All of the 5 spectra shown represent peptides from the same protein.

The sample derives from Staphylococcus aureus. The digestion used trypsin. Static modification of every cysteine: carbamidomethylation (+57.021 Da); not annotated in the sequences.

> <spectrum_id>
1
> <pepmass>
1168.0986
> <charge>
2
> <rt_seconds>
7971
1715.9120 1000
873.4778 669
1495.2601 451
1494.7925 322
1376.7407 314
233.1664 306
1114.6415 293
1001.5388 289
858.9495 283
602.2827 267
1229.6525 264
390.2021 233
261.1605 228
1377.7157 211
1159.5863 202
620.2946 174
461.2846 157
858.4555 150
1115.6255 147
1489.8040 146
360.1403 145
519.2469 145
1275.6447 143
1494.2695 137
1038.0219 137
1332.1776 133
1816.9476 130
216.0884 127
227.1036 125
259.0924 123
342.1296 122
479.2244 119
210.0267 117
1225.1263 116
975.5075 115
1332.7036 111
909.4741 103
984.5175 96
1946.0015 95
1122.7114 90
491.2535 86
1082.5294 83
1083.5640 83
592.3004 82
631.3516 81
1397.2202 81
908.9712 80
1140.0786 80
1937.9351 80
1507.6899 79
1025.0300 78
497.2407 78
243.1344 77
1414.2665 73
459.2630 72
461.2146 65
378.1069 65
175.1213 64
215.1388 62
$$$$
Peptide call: FIEETPELFDIQPSLDRGTK
Estimated probability: 99%
Next best: none
Labelled peaks: y4 (461.28), y8 (873.48), y9 (1001.54), y11 (1229.65), y13 (1489.80), y15 (1715.91), y15^2 (858.46), y16 (1816.95), y16^2 (908.97), y17 (1946.00), y18^2 (1038.02), b2 (261.16), b3 (390.20), b4 (519.25), b5 (620.29), y9-17 (984.52), b5-18 (602.28), a2 (233.17), a4 (491.25), a5 (592.30), p-17^2 (1159.59), internal-IE-28 (215.14), internal-PE (227.10), internal-IE (243.13), internal-EE (259.09), internal-EET-18 (342.13), internal-EET (360.14), y15^2 isotope (858.95), y16^2 isotope (909.47)

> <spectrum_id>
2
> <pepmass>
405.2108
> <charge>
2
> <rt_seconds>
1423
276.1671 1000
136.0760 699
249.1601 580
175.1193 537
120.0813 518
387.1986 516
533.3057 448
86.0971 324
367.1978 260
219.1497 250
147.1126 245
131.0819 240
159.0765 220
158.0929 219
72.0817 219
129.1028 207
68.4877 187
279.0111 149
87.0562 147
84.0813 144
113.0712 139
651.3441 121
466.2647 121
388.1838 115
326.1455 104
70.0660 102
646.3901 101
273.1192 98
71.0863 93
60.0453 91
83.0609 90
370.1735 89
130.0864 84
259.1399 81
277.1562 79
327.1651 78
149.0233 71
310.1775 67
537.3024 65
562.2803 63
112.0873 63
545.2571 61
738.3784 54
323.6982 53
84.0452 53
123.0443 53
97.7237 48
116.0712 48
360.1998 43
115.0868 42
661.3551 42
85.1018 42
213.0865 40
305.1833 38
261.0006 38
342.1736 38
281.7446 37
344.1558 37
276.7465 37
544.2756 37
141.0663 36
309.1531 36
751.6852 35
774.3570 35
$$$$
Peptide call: ASNAVGYK
Estimated probability: 99%
Next best: none
Labelled peaks: y1 (147.11), y2 (310.18), y3 (367.20), y4 (466.26), y5 (537.30), y6 (651.34), y7 (738.38), b2 (159.08), b3 (273.12), b4 (344.16), y1-18 (129.10), y1-17 (130.09), b2-18 (141.07), b4-18 (326.15), a2 (131.08), imm(S) (60.05), imm(V) (72.08), imm(K-17) (84.08), imm(N) (87.06), imm(Y) (136.08)

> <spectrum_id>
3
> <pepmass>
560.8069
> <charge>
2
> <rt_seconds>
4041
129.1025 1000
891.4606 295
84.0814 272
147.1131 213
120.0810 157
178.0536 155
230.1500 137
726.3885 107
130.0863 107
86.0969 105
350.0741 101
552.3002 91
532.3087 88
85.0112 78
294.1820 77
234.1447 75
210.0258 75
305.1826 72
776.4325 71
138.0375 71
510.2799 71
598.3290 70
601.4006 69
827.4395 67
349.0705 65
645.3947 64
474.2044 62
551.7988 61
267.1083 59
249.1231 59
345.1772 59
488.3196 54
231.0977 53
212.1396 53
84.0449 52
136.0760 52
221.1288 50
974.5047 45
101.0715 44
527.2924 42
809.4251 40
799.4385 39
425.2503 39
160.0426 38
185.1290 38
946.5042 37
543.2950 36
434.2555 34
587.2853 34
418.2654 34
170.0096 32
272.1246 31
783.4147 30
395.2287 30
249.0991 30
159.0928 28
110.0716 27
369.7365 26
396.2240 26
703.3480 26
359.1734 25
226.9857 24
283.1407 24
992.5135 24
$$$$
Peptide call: TKDMINIASK
Estimated probability: 99%
Next best: none
Labelled peaks: y1 (147.11), y2 (234.14), y3 (305.18), y4 (418.27), y5 (532.31), y6 (645.39), y7 (776.43), y8 (891.46), y9^2 (510.28), b2 (230.15), b3 (345.18), b6 (703.35), b9 (974.50), y1-18 (129.10), y1-17 (130.09), b2-18 (212.14), a9 (946.50), p-18^2 (551.80), internal-MIN (359.17), internal-DMIN (474.20), imm(K-17) (84.08), imm(L/I) (86.10)

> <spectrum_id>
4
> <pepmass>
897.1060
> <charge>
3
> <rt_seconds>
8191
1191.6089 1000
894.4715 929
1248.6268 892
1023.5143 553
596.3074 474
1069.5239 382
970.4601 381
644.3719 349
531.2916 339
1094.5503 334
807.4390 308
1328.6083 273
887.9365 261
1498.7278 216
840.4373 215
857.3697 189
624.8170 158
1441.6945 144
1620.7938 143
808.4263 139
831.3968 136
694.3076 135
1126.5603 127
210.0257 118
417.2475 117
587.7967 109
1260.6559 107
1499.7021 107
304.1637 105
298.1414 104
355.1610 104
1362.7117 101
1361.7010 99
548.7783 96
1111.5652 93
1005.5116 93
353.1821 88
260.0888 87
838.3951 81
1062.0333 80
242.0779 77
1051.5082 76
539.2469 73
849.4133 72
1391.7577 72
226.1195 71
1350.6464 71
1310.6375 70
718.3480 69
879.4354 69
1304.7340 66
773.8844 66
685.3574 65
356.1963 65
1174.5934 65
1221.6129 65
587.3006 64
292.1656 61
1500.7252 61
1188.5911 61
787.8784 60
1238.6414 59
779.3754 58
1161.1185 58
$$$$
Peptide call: YKADESYLVGSDLGPAESYLNIER
Estimated probability: 99%
Next best: none
Labelled peaks: y2 (304.16), y3 (417.25), y4 (531.29), y5 (644.37), y6 (807.44), y7 (894.47), y8 (1023.51), y9 (1094.55), y10 (1191.61), y10^2 (596.31), y11 (1248.63), y11^2 (624.82), y12 (1361.70), y15 (1620.79), b2 (292.17), b6 (694.31), b7 (857.37), b8 (970.46), b9 (1069.52), b12 (1328.61), b13 (1441.69), y8-18 (1005.51), y10-18^2 (587.30), y10-17^2 (587.80), y14-17^2 (773.88), b9-18 (1051.51), internal-GPA (226.12), internal-GSD-18 (242.08), internal-GSD (260.09), internal-PAE (298.14), internal-GPAE (355.16), y12 isotope (1362.71)

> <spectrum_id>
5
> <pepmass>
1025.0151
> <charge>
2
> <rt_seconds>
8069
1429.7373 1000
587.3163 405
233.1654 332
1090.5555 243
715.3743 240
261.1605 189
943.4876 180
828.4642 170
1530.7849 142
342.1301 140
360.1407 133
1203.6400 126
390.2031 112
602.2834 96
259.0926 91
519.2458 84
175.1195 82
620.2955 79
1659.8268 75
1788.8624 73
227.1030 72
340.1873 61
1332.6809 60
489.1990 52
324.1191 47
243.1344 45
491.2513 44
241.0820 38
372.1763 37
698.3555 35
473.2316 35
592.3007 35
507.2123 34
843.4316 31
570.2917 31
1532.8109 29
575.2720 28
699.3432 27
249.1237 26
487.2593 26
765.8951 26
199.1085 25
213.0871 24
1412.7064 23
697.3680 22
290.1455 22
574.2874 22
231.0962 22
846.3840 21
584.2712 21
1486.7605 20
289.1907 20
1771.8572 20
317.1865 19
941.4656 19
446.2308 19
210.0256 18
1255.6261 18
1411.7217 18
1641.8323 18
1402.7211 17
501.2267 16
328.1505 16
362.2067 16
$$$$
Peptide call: FIEETPELFDIQPSLDR
Estimated probability: 99%
Next best: none
Labelled peaks: y1 (175.12), y2 (290.15), y5 (587.32), y6 (715.37), y7 (828.46), y8 (943.49), y9 (1090.56), y10 (1203.64), y11 (1332.68), y12 (1429.74), y13 (1530.78), y13^2 (765.90), y14 (1659.83), y15 (1788.86), b2 (261.16), b3 (390.20), b4 (519.25), b5 (620.30), b7 (846.38), y4-17 (473.23), y5-17 (570.29), y6-18 (697.37), y6-17 (698.36), y12-18 (1411.72), y12-17 (1412.71), y15-17 (1771.86), b5-18 (602.28), b6-18 (699.34), b8-18 (941.47), a2 (233.17), a3 (362.21), a4 (491.25), a5 (592.30), internal-TP (199.11), internal-ET-18 (213.09), internal-PE (227.10), internal-ET (231.10), internal-EE-18 (241.08), internal-IE (243.13), internal-EE (259.09), internal-ETP (328.15), internal-PEL (340.19), internal-EET-18 (342.13), internal-EET (360.14), internal-IEE (372.18), internal-PELF (487.26)

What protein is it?
Pyruvate carboxylase (pycA, A0A0H3JRU9).

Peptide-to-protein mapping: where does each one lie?
YKADESYLVGSDLGPAESYLNIER (45-68), FIEETPELFDIQPSLDR (449-465), FIEETPELFDIQPSLDRGTK (449-468), TKDMINIASK (554-563), ASNAVGYK (615-622).

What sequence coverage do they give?
62 of 1150 amino acid residues (5%).